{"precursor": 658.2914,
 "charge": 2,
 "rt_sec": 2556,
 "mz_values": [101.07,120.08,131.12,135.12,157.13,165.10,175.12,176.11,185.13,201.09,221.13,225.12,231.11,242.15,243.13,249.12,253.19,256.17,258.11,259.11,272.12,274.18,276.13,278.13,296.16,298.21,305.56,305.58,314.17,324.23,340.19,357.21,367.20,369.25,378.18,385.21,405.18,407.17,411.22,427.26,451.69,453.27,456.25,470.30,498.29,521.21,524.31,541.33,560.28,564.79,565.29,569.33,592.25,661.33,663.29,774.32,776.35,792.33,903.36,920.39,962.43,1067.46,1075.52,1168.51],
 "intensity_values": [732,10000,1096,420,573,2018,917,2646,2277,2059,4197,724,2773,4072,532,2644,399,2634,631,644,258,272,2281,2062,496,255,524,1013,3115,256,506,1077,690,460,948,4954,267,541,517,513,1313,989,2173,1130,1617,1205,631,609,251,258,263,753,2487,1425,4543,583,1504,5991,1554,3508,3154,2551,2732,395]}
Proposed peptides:
  FTFQEAANECR, 99%
PTMs: none | Theoretical neutral mass: 1314.5663 Da | Backbone bonds with an ion: 10 of 10 | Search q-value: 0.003 | Precursor neutral mass: 1314.568 Da
Fragment annotation:
- y1 +R, 175.12
- y2 +C, 278.13
- y3 +E, 407.17
- y4 +N, 521.21
- y5 +A, 592.25
- y6 +A, 663.29
- y7 +E, 792.33
- y8 +Q, 920.39
- y9 +F, 1067.46
- y10 +T, 1168.51
- b2 +FT, 249.12
- y7-H2O, 774.32
- y8-NH3, 903.36
- y8-H2O++, 451.69
- b2-H2O, 231.11
- b3-H2O, 378.18
- a2, 221.13
- int. EA, 201.09
- int. QE, 258.11
- int. EAA, 272.12
- int. FQ, 276.13
- int. FQE, 405.18
- immonium Q, 101.07
- immonium F, 120.08

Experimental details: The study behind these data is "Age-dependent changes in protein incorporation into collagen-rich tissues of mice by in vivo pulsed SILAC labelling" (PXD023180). The sample originates from Mus musculus. Recorded for this sample: treatment: pulsed SILAC heavy lysine diet. Digestion protease: trypsin. How were the ions fragmented? By HCD.